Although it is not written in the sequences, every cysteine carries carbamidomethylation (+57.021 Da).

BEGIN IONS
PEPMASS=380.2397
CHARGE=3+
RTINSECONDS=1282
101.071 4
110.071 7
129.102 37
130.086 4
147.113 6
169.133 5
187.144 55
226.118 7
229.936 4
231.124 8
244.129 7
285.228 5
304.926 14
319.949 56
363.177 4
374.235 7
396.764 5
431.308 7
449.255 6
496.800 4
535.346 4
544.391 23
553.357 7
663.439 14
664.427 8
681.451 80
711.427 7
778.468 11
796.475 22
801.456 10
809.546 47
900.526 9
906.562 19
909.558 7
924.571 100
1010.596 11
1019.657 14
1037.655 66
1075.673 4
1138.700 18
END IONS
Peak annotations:
y1: 147.113
y3: 431.308
y4: 544.391
y5: 681.451
y6: 809.546
y7: 924.571
y8: 1037.655
b8(2+): 496.800
y1-18: 129.102
y1-17: 130.086
y5-17: 664.427
y6-17(2+): 396.764
y7-18: 906.562
a2: 187.144
precursor-18(3+): 374.235
precursor: 1138.700
internal-DK: 244.129
internal-KHLR: 535.346
imm H: 110.071
Putative IDs:
  TLDKHLRKK - confident, 99%
Modified residues: none
Formula: C50H91N17O13
Monoisotopic mass: 1137.6982 Da
Precursor mass error: -0.8 ppm
Share of listed intensity explained: 69%
Bond coverage: 7 of 8
Source protein: V(D)J recombination-activating protein 1 (RAG1, P15918)
Protein's organism: Homo sapiens
Measured neutral mass: 1137.697 Da
Order taken from the database: R7-K8

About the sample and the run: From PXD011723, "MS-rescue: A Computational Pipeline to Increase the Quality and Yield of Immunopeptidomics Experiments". Species: Homo sapiens. The experiment did not involve protease digestion of the sample. Which instrument? Orbitrap Fusion Lumos.